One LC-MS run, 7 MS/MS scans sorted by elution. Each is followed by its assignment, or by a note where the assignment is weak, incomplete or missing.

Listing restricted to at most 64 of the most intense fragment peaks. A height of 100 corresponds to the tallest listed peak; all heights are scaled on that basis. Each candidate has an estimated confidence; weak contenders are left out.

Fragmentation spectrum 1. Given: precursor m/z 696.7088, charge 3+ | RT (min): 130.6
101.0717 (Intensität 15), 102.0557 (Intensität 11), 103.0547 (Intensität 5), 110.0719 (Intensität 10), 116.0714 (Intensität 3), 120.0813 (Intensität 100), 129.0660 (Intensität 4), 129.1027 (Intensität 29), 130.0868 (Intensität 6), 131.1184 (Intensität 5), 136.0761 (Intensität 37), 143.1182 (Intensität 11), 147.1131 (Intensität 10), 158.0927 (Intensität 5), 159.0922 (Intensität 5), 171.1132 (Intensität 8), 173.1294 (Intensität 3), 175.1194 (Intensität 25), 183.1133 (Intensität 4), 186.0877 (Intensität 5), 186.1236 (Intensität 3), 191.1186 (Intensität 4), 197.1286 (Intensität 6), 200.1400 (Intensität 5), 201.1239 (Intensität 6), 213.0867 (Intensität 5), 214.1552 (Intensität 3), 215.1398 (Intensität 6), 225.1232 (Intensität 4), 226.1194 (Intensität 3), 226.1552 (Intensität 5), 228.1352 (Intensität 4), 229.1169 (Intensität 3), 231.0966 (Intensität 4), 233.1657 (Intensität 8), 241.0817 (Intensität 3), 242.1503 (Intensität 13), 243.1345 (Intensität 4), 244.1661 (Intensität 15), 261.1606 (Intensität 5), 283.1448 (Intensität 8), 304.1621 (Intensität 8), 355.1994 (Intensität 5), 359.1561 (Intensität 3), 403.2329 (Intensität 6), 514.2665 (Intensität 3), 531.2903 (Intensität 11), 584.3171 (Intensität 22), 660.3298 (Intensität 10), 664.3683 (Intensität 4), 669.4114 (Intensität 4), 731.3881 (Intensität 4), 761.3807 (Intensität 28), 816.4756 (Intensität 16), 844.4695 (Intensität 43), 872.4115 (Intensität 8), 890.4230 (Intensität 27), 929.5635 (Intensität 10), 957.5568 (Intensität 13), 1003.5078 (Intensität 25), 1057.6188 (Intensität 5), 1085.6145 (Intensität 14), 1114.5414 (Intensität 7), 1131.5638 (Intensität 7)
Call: IRNAELFLQLETEQVER - 99%
Precursor error: +1.7 ppm
Share of listed intensity explained: 72%
Protein: Sin3 histone deacetylase corepressor complex component SDS3 (SUDS3, Q9H7L9)
Location: 110-126
Order not fixed by the main ion series: I1-E5, L6-F7
Explained peaks: 120.0813 = Imm-F, 844.4695 = b7, 761.3807 = y6, 890.4230 = y7, 175.1194 = y1, 1003.5078 = y8, 584.3171 = b5, 816.4756 = a7, 101.0717 = Imm-Q, 1085.6145 = b9, 242.1503 = int. LQ, 957.5568 = b8, 531.2903 = y4, 102.0557 = Imm-E, 929.5635 = a8, 660.3298 = y5, 872.4115 = y7-H2O, 304.1621 = y2, 233.1657 = int. LF-CO, 1131.5638 = y9, 1114.5414 = y9-NH3, 403.2329 = y3, 201.1239 = int. VE-CO, 215.1398 = int. EL-CO, 158.0927 = y1-NH3, 1057.6188 = a9, 261.1606 = int. LF, 213.0867 = int. ET-H2O, 186.0877 = int. NA, 200.1400 = int. QV-CO, 243.1345 = int. EL, 225.1232 = int. EL-H2O, 664.3683 = b11^2, 231.0966 = int. ET, 228.1352 = int. QV, 359.1561 = int. TEQ, 514.2665 = y4-NH3, 214.1552 = int. LQ-CO, 229.1169 = int. VE

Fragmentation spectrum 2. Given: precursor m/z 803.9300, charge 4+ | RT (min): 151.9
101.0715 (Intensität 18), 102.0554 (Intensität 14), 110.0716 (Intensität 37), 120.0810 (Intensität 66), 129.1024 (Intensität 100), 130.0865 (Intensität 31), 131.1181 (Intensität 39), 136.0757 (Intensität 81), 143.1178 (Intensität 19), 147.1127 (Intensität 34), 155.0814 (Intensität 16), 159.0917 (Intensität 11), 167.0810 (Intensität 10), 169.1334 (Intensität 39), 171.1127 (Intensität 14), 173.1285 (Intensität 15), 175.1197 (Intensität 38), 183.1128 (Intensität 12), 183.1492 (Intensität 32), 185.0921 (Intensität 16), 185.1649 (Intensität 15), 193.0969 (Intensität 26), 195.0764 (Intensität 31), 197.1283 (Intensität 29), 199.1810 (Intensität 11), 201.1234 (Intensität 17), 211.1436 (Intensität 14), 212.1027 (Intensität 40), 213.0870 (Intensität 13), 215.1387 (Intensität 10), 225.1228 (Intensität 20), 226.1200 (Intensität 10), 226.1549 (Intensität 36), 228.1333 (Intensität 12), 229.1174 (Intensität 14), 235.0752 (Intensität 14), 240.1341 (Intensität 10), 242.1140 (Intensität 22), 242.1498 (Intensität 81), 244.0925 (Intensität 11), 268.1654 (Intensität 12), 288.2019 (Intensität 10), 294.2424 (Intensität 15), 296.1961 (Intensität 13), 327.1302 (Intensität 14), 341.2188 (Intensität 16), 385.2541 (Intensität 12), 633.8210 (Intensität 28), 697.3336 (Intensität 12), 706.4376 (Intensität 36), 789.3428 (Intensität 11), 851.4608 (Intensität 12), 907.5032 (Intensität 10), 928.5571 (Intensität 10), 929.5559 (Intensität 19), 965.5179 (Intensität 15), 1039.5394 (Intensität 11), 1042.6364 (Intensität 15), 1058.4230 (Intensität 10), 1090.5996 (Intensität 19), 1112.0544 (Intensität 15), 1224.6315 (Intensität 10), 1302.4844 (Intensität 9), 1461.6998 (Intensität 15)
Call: LQVLDPVPKPVIKIEKIEDMDDNC(cam)YLK - 90%
Precursor error: +1.1 ppm
Share of listed intensity explained: 31%
Protein: CD48 antigen (CD48, P09326)
Location: 125-151
Order not fixed by the main ion series: L1-Q2, L4-V7, P8-K9, P10-D19, M20-D22, N23-L26
Explained peaks: 129.1024 = y1-H2O, 242.1498 = b2, 136.0757 = Imm-Y, 147.1127 = y1, 130.0865 = y1-NH3, 225.1228 = b2-NH3, 101.0715 = Imm-Q, 341.2188 = b3, 1112.0544 = y18^2, 102.0554 = Imm-E, 697.3336 = y5, 1224.6315 = y20^2, 1058.4230 = y8

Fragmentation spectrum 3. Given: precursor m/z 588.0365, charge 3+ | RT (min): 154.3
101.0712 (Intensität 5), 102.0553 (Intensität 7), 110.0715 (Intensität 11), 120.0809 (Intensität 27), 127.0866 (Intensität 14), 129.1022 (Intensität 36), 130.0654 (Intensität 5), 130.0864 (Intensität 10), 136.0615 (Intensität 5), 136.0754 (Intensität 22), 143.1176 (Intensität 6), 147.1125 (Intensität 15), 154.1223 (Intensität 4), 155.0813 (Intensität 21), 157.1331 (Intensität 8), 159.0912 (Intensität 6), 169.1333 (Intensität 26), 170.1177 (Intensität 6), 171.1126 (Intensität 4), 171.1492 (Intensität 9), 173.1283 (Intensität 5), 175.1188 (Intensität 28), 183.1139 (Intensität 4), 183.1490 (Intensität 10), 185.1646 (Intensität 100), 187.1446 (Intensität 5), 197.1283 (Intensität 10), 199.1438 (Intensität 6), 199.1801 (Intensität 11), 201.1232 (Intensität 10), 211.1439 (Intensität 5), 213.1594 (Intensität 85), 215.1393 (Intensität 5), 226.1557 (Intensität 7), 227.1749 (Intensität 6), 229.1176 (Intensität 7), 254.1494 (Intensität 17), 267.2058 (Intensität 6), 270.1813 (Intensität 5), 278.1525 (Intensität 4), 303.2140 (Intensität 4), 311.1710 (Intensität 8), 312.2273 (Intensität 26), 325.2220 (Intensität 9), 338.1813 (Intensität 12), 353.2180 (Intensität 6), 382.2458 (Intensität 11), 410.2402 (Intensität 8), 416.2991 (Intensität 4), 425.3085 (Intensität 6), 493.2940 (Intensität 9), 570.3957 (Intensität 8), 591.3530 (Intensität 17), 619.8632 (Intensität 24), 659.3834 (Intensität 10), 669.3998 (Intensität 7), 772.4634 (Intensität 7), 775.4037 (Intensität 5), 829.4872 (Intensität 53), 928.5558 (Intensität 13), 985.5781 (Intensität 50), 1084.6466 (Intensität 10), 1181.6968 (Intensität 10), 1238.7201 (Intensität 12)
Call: LVVLVGPVGVGLNELKR - 99%
Precursor error: +0.0 ppm
Share of listed intensity explained: 68%
Protein: MAGUK p55 subfamily member 7 (MPP7, Q5T2T1)
Location: 370-386
Order not fixed by the main ion series: L1-V2, N13-E14
Explained peaks: 185.1646 = a2, 213.1594 = b2, 829.4872 = y7, 985.5781 = y9, 175.1188 = y1, 312.2273 = b3, 169.1333 = int. PV-CO, 619.8632 = y12^2, 155.0813 = int. GP, 591.3530 = y11^2, 254.1494 = int. VGP, 127.0866 = int. GP-CO, 928.5558 = y8, 1238.7201 = y12, 1181.6968 = y11, 659.3834 = y5, 1084.6466 = y10, 197.1283 = int. PV, 171.1492 = int. VV-CO, 493.2940 = y9^2, 410.2402 = int. PVGVG, 311.1710 = int. GPVG, 772.4634 = y6, 102.0553 = Imm-E, 669.3998 = y13^2, 143.1176 = int. GL-CO, 425.3085 = b4, 353.2180 = int. VGPV, 199.1438 = int. VV, 270.1813 = int. LVG, 303.2140 = y2, 416.2991 = y3, 171.1126 = int. GL

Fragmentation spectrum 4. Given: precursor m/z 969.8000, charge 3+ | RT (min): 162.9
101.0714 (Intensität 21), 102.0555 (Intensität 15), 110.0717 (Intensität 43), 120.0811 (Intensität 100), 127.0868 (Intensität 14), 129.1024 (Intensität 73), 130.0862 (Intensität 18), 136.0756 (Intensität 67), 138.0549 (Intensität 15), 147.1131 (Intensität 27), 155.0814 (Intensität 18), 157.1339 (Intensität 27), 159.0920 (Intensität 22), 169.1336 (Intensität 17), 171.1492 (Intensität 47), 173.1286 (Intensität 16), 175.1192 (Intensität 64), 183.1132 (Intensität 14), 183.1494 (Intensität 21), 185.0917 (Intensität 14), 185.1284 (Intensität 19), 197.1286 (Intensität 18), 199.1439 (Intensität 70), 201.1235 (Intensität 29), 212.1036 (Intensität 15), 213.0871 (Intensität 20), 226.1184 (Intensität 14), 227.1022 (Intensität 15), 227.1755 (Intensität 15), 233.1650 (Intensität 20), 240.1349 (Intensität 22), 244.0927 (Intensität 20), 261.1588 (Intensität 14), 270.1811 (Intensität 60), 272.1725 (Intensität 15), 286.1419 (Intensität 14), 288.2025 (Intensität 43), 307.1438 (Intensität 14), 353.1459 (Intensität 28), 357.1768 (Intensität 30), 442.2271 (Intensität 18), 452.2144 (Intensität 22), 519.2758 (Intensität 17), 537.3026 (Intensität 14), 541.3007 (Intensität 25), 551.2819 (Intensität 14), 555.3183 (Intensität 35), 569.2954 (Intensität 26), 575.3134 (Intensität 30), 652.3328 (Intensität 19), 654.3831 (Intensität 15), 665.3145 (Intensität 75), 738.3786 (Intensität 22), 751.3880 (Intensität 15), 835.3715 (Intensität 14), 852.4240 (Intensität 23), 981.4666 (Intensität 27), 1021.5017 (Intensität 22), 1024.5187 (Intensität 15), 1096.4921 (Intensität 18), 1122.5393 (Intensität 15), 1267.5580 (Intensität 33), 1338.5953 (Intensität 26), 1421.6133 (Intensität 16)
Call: VVALGDVPDGTVVTVM(ox)AGNDENYSAELR - 90%
Precursor error: -6.4 ppm
Share of listed intensity explained: 40%
Protein: Runt-related transcription factor 3 (RUNX3, Q13761)
Location: 95-122
Order not fixed by the main ion series: L4-D6, P8-M16, G18-N19, S24-E26
Explained peaks: 199.1439 = b2, 136.0756 = Imm-Y, 175.1192 = y1, 270.1811 = b3, 171.1492 = a2, 288.2025 = y2, 555.3183 = b6, 1267.5580 = y11, 357.1768 = int. ALGD, 575.3134 = y5, 981.4666 = y8, 569.2954 = int. PDGTVV, 1338.5953 = y12, 852.4240 = y7, 738.3786 = y6, 1096.4921 = y9, 102.0555 = Imm-E, 654.3831 = b7, 286.1419 = int. LGD, 537.3026 = b6-H2O

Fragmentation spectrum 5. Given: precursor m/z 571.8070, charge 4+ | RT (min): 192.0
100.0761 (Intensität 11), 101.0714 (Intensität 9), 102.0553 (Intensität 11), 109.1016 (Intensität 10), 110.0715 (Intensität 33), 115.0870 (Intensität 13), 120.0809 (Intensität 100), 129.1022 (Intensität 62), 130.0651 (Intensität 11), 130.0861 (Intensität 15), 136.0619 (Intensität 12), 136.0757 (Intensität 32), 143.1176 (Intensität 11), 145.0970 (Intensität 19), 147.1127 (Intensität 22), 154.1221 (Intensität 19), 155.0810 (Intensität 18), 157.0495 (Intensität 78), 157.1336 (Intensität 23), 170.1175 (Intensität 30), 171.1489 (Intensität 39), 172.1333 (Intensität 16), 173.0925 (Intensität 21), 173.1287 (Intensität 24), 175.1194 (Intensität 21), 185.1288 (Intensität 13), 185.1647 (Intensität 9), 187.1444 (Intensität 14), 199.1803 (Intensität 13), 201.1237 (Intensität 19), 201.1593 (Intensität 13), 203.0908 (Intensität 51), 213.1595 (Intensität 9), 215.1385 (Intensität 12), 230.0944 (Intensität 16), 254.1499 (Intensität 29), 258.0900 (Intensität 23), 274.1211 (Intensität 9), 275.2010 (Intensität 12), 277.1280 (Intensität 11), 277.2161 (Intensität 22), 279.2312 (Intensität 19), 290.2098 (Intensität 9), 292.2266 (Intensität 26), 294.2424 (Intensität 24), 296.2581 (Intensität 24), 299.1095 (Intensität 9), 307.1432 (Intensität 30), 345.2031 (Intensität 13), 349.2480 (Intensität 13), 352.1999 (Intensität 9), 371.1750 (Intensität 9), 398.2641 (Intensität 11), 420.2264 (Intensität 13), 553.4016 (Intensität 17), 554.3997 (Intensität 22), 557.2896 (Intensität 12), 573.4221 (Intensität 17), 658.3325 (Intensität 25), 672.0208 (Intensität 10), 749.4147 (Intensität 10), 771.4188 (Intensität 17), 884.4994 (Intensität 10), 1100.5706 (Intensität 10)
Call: ATVPC(cam)LAEKLTSELITHIC(cam)K - 90%
Precursor error: +1.0 ppm
Share of listed intensity explained: 28%
Protein: Interferon-induced GTP-binding protein Mx1 (MX1, P20591)
Location: 318-337
Order not fixed by the main ion series: A1-T2, V3-T11, S12-E13
Explained peaks: 129.1022 = y1-H2O, 110.0715 = Imm-H, 307.1432 = y2, 254.1499 = b3-H2O, 658.3325 = y5, 147.1127 = y1, 173.0925 = b2, 145.0970 = a2, 155.0810 = b2-H2O, 771.4188 = y6, 130.0861 = y1-NH3, 420.2264 = y3, 557.2896 = y4, 102.0553 = Imm-E, 884.4994 = y7, 1100.5706 = y9, 352.1999 = int. ITH, 371.1750 = int. PC(cam)L

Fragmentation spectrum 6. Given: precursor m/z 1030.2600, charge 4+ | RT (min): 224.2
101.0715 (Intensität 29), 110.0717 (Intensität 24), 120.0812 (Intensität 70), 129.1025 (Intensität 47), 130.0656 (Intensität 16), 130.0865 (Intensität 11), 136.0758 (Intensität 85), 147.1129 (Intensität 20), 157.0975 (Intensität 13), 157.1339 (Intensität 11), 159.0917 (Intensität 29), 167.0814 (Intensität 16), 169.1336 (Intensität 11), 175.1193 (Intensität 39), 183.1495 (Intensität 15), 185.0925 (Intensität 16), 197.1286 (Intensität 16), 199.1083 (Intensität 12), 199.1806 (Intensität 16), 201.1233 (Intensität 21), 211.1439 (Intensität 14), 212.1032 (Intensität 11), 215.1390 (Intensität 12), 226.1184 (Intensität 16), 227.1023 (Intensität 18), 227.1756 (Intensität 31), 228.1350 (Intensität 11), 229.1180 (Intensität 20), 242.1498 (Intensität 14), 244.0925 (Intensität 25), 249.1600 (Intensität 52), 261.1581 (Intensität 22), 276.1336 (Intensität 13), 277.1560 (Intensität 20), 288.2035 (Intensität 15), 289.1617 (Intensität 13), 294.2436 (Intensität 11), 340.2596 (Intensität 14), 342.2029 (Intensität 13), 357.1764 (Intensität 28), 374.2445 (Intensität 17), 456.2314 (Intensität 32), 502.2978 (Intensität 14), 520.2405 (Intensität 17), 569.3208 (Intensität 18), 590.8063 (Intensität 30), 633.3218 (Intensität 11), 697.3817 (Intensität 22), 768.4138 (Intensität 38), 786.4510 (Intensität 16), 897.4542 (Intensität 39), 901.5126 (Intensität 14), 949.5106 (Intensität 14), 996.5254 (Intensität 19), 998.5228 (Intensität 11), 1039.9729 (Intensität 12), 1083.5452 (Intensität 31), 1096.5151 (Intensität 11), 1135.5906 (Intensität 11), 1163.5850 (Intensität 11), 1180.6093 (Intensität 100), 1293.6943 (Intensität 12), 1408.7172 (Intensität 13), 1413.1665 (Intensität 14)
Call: YLQDLLAWVEENQHRVDGAEWGVDLPSVEAQLGSHR selected as M+1 - 50%; YLQDLLAWVEEN(deam)QHRVDGAEWGVDLPSVEAQLGSHR - 25%; YLQDLLAWVEENQ(deam)HRVDGAEWGVDLPSVEAQLGSHR - 15%
Protein: Plectin (PLEC, Q15149)
Location: 661-696
Explained peaks for the first candidate: 1180.6093 = y11, 136.0758 = Imm-Y, 249.1600 = a2, 129.1025 = int. GV-CO, 175.1193 = y1, 897.4542 = y8, 768.4138 = y7, 456.2314 = y4, 227.1756 = int. LL, 1083.5452 = y10, 590.8063 = y11^2, 159.0917 = Imm-W, 101.0715 = Imm-Q, 357.1764 = int. LQD, 244.0925 = int. QD, 110.0717 = Imm-H, 697.3817 = y6, 201.1233 = int. DL-CO, 277.1560 = b2, 229.1180 = int. DL, 996.5254 = y9, 569.3208 = y5, 520.2405 = b4, 185.0925 = int. PS, 199.1806 = int. LL-CO, 167.0814 = int. PS-H2O, 183.1495 = int. LP-CO, 242.1498 = int. LQ, 211.1439 = int. LP, 1408.7172 = y13, 342.2029 = int. DLL, 157.0975 = int. GV, 1293.6943 = y12, 633.3218 = b5, 1163.5850 = y11-NH3

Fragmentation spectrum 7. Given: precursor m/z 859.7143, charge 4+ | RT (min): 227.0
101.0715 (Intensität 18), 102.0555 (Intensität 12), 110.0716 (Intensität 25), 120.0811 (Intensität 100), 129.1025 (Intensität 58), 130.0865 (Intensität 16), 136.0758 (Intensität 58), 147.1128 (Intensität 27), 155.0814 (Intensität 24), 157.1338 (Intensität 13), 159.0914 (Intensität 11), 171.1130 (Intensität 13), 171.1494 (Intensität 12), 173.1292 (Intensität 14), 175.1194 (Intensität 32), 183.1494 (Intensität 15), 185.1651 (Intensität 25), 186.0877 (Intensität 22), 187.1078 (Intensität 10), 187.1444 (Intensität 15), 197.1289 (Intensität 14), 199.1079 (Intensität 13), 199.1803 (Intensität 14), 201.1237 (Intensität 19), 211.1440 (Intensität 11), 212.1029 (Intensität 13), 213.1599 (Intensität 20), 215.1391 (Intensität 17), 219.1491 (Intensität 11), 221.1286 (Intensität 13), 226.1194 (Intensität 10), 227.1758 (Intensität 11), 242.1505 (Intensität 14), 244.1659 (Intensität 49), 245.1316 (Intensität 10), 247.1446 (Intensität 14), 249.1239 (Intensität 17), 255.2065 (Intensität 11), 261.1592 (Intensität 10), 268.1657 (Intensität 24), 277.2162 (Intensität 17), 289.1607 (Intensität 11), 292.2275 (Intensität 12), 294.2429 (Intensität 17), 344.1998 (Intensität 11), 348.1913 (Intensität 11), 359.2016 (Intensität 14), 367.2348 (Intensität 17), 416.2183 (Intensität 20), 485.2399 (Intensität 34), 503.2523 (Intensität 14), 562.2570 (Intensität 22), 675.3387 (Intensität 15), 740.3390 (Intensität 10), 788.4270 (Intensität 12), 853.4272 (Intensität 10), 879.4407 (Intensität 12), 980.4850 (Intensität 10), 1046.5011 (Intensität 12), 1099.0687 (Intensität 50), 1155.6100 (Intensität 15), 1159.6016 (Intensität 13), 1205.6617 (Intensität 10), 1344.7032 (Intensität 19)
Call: ANNPGIVLTFVLPTEQFHLGKIEELLSGENR - 90%
Precursor error: +2.4 ppm
Share of listed intensity explained: 36%
Protein: Probable ATP-dependent RNA helicase DDX56 (DDX56, Q9NY93)
Location: 379-409
Order not fixed by the main ion series: A1-N2, N3-V11, P13-L19, G20-K21, S27-E29
Explained peaks: 120.0811 = Imm-F, 1099.0687 = y19^2, 175.1194 = y1, 110.0716 = Imm-H, 268.1657 = int. PGI, 562.2570 = y5, 186.0877 = b2, 1344.7032 = y12, 101.0715 = Imm-Q, 367.2348 = int. PGIV, 675.3387 = y6, 1155.6100 = y20^2, 1159.6016 = y10, 1046.5011 = y9, 102.0555 = Imm-E, 788.4270 = y7, 289.1607 = y2, 348.1913 = int. TFV, 740.3390 = int. PTEQFH

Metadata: Sample species: Homo sapiens. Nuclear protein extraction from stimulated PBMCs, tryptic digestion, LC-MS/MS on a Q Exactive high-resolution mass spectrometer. Sample conditions: material: peripheral blood mononuclear cells; treatment: inflammatory stimulation; extract: nuclear proteins; method: Q Exactive LC-MS/MS. Protease used: trypsin. Peptides were fragmented with HCD.